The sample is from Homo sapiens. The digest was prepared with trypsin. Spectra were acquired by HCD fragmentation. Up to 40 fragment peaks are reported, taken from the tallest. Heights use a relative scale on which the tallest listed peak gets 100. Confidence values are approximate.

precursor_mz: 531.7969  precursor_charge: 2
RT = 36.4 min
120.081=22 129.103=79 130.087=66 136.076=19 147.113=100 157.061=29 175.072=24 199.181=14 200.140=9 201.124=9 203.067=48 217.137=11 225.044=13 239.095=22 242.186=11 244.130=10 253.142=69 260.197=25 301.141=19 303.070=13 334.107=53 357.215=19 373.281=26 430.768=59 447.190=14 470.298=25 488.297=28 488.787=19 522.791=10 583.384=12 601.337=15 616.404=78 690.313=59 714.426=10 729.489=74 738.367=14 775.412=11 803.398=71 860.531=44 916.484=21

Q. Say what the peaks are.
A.
147.113,y1 +K
260.197,y2 +I
373.281,y3 +I
616.404,y5 +KD
729.489,y6 +L
860.531,y7 +M
430.768,y7(2+)
203.067,b2 +SD
334.107,b3 +M
447.190,b4 +L
690.313,b6 +KD
803.398,b7 +I
916.484,b8 +I
129.103,y1-18
130.087,y1-17
242.186,y2-18
470.298,y4-18
175.072,a2
522.791,precursor-18(2+)
244.130,internal KD
357.215,internal LKD

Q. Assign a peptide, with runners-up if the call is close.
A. SDMLKDIIK 0.99